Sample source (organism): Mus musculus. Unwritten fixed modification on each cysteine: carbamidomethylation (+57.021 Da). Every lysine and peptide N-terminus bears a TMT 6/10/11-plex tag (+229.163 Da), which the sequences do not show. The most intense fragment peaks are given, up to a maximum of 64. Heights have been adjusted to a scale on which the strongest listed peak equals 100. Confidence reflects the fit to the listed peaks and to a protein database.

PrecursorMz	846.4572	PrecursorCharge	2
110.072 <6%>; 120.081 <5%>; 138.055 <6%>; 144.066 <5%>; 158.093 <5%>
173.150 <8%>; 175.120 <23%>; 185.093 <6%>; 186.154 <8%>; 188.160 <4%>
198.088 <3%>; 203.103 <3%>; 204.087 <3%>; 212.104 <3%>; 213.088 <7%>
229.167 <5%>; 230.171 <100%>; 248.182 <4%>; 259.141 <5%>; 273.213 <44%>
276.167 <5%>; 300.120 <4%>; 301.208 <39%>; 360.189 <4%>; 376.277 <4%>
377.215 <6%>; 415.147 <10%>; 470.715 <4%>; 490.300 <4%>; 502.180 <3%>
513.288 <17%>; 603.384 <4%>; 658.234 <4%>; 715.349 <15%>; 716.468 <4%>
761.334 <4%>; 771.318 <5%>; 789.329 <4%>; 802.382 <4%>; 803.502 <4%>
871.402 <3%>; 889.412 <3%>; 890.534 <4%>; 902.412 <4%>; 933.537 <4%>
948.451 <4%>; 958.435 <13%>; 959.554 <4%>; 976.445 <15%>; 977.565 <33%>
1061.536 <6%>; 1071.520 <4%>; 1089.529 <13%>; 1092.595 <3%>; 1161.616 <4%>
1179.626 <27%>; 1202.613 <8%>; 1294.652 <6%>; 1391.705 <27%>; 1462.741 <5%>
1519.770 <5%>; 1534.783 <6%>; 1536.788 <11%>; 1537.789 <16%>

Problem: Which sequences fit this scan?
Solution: APDSN[Deamidated]SSSLLITTR [99%]

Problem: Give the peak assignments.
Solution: 175.120 = y1; 276.167 = y2; 377.215 = y3; 490.300 = y4; 603.384 = y5; 716.468 = y6; 803.502 = y7; 890.534 = y8; 977.565 = y9; 1092.595 = y10; 1179.626 = y11; 1294.652 = y12; 1391.705 = y13; 301.208 = b1; 513.288 = b3; 715.349 = b5; 802.382 = b6; 889.412 = b7; 976.445 = b8; 1089.529 = b9; 1202.613 = b10; 158.093 = y1-NH3; 259.141 = y2-NH3; 360.189 = y3-NH3; 959.554 = y9-H2O; 1161.616 = y11-H2O; 871.402 = b7-H2O; 958.435 = b8-H2O; 1071.520 = b9-H2O; 273.213 = a1; 948.451 = a8; 1061.536 = a9; 185.093 = internal PD-CO; 203.103 = internal TT; 213.088 = internal PD; 300.120 = internal PDS; 415.147 = internal PDSN[Deamidated]; 502.180 = internal PDSN[Deamidated]S; 230.171 = intact tag

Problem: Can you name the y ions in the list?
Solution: y1, y2, y3, y4, y5, y6, y7, y8, y9, y10, y11, y12 and y13.

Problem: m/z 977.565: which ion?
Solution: m/z 977.565 represents y9, namely the last 9 residues (SSSLLITTR), charge 1+.

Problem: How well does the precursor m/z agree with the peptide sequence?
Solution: We calculate m/z 846.4543, so the error is +3.4 ppm.